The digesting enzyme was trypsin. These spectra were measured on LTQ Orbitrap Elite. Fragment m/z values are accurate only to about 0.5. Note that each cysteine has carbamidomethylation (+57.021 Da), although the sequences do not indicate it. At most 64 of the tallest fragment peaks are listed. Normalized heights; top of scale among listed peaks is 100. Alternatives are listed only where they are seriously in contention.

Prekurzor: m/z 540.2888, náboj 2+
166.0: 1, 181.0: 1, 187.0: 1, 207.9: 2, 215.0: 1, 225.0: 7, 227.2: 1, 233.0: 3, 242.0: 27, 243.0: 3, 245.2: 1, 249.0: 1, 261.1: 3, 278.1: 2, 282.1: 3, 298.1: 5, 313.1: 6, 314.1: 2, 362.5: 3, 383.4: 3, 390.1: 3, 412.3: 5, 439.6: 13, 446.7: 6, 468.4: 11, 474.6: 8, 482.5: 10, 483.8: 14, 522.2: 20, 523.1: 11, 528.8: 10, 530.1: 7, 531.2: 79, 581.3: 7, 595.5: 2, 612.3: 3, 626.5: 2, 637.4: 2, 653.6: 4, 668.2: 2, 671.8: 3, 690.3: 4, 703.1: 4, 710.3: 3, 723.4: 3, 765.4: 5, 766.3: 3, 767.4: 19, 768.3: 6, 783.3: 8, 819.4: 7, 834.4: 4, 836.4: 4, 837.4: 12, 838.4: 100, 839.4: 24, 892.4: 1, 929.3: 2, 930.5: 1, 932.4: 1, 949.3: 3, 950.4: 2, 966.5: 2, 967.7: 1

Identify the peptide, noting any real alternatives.
#1 IQAGEIGEMK[+4.0251]	99%

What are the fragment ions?
b2	242.0
y2	282.1
b3	313.1
y4	468.4
y9++	483.8
p-H2O++	531.2
y5	581.3
b6	612.3
y6	710.3
y7	767.4
y7 M+1	768.3
y8	838.4
y8 M+1	839.4
b9	929.3
b9 M+1	930.5
y9	966.5
y9 M+1	967.7

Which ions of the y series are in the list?
y2, y4, y5, y6, y7, y8 and y9.

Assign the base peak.
m/z 838.4 is assigned as y8, that is, the last 8 residues (AGEIGEMK), charge 1+.

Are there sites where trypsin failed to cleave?
Zero missed sites.